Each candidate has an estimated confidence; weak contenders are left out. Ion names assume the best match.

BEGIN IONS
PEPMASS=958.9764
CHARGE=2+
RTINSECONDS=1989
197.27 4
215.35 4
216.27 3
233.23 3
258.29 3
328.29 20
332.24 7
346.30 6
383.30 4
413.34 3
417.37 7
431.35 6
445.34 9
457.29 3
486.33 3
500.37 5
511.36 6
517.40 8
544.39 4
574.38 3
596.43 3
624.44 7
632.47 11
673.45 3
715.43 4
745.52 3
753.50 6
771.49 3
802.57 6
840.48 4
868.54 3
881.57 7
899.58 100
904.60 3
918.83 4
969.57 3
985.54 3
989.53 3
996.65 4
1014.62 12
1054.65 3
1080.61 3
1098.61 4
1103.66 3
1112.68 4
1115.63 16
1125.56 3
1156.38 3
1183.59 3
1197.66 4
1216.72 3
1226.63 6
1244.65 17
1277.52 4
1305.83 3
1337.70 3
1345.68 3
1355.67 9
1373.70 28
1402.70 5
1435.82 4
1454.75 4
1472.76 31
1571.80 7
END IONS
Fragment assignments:
m/z 517.40: y4
m/z 632.47: y5
m/z 745.52: y6
m/z 899.58: y8
m/z 1014.62: y9
m/z 1244.65: y11
m/z 1373.70: y12
m/z 1472.76: y13
m/z 1571.80: y14
m/z 215.35: b2
m/z 346.30: b3
m/z 445.34: b4
m/z 544.39: b5
m/z 673.45: b6
m/z 258.29: y2-H2O
m/z 500.37: y4-NH3
m/z 881.57: y8-H2O
m/z 996.65: y9-H2O
m/z 1226.63: y11-H2O
m/z 1355.67: y12-H2O
m/z 1454.75: y13-H2O
m/z 197.27: b2-H2O
m/z 328.29: b3-H2O
m/z 417.37: a4
m/z 1115.63: y10 or b10
Sequence: ITMVVEETDPGIDQIEK [confident, 99%]
Elemental formula: C82H137N19O31S
Calculated monoisotopic mass: 1915.9449 Da
Intensity explained: 69%
Backbone bonds with an ion: 10 of 16

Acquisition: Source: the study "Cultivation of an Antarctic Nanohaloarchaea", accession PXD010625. Sample details: run type: fraction series; organism: Candidatus Nanohaloarchaeum antarcticus with Halorubrum lacusprofundi (enrichment co-culture); material: cells (whole cell protein extract); extract: SDS-PAGE gel slice, in-gel trypsin digest; fraction: gel slice below 52 kDa. Protease: trypsin. The peptides were measured on Orbitrap Fusion Lumos. Fragment masses are of low resolution, good to about 0.5 m/z.